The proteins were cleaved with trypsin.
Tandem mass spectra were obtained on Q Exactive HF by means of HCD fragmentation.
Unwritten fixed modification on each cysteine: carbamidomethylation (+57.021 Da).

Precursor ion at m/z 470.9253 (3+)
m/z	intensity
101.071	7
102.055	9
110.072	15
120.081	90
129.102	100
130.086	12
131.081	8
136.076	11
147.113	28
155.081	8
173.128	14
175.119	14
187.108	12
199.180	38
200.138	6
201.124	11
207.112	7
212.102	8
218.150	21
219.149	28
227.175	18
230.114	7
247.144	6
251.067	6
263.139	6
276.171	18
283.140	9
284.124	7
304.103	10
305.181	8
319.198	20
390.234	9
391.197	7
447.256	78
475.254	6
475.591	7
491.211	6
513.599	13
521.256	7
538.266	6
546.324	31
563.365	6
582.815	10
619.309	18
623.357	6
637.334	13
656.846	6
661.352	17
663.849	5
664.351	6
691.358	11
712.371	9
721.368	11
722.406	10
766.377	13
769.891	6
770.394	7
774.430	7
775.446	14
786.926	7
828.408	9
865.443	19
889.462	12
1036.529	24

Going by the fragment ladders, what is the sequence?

A precursor at m/z 470.9253 with charge 3+ means a neutral mass of 1409.754 Da.

y-ion ladder, read starting at the C-terminus, from H2O plus a proton (19.018):
y1 147.113: +128.095 = K
y2 218.150: +71.037 = A
y3 319.198: +101.048 = T
y4 390.234: +71.036 = A
y5 447.256: +57.022 = G
y6 546.324: +99.068 = V
y7 661.352: +115.028 = D
y8 774.430: +113.078 = L/I
y9 889.462: +115.032 = D
y10 1036.529: +147.067 = F
How far from the last y ion to MH+? 374.23 = an unread stretch

From the N-terminus, the b series, with one proton (1.007) as its origin:
b2 247.144: +246.137 = perhaps F + V (order unknown)
b 637.334: +390.190 = an unread stretch
b 865.443: +228.109 = perhaps D + L/I, or E + V, or M + P (order unknown)

Given the precursor mass, the b ion at 247.144 and the y ion at 1036.529 break bonds that are 128.10 apart: K

From these steps alone: {246.137}KFDLDVGATAK. L stands for leucine or isoleucine, which have the same mass.

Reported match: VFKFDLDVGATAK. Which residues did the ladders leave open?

VF weighs 246.137, for the gap of 246.137.
The peptide's calculated mass is 1409.755 Da.

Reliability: 99%
Marked peaks: {"immonium F": 120.08, "y1-H2O+": 129.10, "y1-NH3+": 130.09, "y1+": 147.11, "y4-NH3++": 187.11, "y2-H2O+": 200.14, "y2-NH3+": 201.12, "internal GAT-H2O": 212.10, "y2+": 218.15, "a2+": 219.15, "internal GAT": 230.11, "b2+": 247.14, "internal FK": 276.17, "y3+": 319.20, "y4+": 390.23, "internal KFD": 391.20, "y5+": 447.26, "internal FDLD": 491.21, "internal FKFD": 538.27, "y6+": 546.32, "y11++": 582.82, "b5+": 637.33, "y7+": 661.35, "y8+": 774.43, "b7+": 865.44, "y9+": 889.46, "y10+": 1036.53}